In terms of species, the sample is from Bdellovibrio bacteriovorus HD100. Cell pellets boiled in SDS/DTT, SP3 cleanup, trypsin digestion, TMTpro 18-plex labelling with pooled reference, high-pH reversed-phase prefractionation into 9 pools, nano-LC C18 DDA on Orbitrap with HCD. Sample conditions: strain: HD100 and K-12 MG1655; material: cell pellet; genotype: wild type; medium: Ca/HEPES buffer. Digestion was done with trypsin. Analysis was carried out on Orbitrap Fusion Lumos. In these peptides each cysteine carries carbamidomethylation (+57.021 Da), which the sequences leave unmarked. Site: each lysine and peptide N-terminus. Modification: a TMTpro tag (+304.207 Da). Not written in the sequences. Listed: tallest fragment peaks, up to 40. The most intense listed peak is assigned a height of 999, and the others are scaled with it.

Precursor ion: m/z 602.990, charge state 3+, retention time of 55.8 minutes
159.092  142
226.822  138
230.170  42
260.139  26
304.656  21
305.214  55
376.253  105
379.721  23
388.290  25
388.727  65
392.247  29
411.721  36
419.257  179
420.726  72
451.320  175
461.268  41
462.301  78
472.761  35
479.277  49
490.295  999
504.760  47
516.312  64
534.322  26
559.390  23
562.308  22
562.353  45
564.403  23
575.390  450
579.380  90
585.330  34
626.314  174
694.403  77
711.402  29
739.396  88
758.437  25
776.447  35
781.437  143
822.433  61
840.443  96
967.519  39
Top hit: SSM[+15.9949]ITWSDQK [0.99]
Formula: C66[13C]14H129N15[15N]4O25S
Theoretical neutral mass: 1805.9479 Da
Intensity explained: 35%
Backbone bonds with an ion: 9 of 9
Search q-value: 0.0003
Neutral mass: 1805.948 Da
Residues whose order the peaks leave open: none
Assignments: y1 451.320; b3 626.314; y4 781.437; imm. W 159.092; b5 840.443; y2 579.380; b4 739.396; y3 694.403; b5-H2O 822.433; tag ion 305.214; b2 479.277; y2-NH3 562.353; b2-H2O 461.268; y5 967.519; b5-CH4SO 776.447; b1 392.247; a4 711.402